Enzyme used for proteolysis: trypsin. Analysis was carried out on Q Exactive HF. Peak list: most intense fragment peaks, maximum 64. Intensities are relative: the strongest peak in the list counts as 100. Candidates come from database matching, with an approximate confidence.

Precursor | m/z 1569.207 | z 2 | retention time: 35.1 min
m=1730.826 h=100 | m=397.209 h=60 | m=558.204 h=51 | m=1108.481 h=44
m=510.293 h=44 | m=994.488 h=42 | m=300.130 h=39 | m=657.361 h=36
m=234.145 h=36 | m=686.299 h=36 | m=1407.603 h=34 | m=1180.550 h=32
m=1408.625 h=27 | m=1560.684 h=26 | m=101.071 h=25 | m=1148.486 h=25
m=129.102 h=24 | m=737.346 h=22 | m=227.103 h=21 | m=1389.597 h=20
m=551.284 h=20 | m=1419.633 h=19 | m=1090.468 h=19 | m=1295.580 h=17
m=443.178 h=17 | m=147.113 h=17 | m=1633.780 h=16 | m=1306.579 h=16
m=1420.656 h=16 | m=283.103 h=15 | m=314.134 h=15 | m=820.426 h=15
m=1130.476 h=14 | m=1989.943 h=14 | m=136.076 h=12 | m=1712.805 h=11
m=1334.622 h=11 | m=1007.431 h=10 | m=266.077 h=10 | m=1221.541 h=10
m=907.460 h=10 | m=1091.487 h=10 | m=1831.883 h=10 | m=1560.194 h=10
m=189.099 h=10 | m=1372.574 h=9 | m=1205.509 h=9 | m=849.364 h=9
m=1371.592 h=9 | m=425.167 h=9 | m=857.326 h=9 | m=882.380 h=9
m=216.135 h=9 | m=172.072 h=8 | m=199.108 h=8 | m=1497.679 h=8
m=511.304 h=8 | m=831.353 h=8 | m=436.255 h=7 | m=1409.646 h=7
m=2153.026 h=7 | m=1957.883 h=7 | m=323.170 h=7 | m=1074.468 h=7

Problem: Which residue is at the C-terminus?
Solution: Lysine, K.

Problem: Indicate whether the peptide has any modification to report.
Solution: None.

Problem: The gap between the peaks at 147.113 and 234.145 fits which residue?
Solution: Between the peaks lies a gap of 87.032, matching serine (S), for which the residue mass is 87.032.

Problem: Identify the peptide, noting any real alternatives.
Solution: {"NGQPESEDKYGTTPPQLDADSSYFLYSK": 0.99}

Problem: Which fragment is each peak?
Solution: [(147.113, "y1"), (234.145, "y2"), (397.209, "y3"), (510.293, "y4"), (657.361, "y5"), (820.426, "y6"), (907.460, "y7"), (994.488, "y8"), (1180.550, "y10"), (1295.580, "y11"), (1633.780, "y14"), (1730.826, "y15"), (1831.883, "y16"), (1989.943, "y18"), (2153.026, "y19"), (172.072, "b2"), (300.130, "b3"), (857.326, "b8"), (1148.486, "b10"), (1205.509, "b11"), (1407.603, "b13"), (1957.883, "b18"), (129.102, "y1-H2O"), (216.135, "y2-H2O"), (1712.805, "y15-H2O"), (283.103, "b3-NH3"), (1130.476, "b10-H2O"), (1389.597, "b13-H2O"), (199.108, "int. TP"), (227.103, "int. PE"), (314.134, "int. PES"), (323.170, "int. PPQ"), (436.255, "int. PPQL"), (443.178, "int. PESE"), (551.284, "int. PPQLD"), (558.204, "int. PESED"), (686.299, "int. PESEDK"), (101.071, "Q immonium"), (136.076, "Y immonium")]

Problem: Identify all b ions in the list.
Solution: b2, b3, b8, b10, b11, b13 and b18.

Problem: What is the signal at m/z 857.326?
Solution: Identity of m/z 857.326: b8 - the first 8 residues (NGQPESED), charge 1+.

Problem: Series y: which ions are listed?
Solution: y1, y2, y3, y4, y5, y6, y7, y8, y10, y11, y14, y15, y16, y18 and y19.

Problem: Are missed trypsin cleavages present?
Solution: Total missed: 1 (after K9).